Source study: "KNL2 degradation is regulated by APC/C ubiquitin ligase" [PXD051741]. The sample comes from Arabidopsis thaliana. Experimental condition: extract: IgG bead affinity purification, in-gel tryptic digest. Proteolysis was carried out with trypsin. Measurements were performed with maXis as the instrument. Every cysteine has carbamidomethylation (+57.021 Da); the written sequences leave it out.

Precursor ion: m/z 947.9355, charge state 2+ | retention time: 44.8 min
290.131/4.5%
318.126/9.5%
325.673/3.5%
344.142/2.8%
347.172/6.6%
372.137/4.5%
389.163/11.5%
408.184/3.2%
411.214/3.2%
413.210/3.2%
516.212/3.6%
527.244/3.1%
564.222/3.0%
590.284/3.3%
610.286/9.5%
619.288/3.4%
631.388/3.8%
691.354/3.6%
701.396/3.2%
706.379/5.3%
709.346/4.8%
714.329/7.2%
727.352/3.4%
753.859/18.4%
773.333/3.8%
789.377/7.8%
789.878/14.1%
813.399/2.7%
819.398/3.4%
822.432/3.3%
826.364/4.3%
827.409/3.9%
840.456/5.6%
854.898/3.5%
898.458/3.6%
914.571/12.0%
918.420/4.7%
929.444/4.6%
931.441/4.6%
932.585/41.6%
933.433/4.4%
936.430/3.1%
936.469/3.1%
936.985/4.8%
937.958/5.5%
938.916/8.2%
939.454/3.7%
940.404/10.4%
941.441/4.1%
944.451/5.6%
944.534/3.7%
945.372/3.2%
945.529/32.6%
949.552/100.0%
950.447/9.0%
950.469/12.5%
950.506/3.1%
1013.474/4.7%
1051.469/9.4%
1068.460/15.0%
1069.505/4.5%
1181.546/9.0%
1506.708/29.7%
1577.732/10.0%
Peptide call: WMAPEVIQNSEGYNEK
Posterior probability: 99%
Matched intensity: 33%
Bond coverage: 8 of 15
Measured neutral mass: 1893.856 Da
Residues whose order the peaks leave open: P4-V6, S10-E11, G12-K16
Assigned peaks:
1506.708: y(13)
753.859: y(13)^2
1068.460: y(9)
789.878: y(14)^2 isotope
389.163: b(3)
940.404: y(8)
1577.732: y(14)
318.126: b(2)
610.286: y(5)
1181.546: y(10)
938.916: prec-H2O^2
789.377: y(14)^2
714.329: b(6)
290.131: a(2)
1069.505: b(9)
826.364: y(7)
827.409: b(7)
854.898: y(15)^2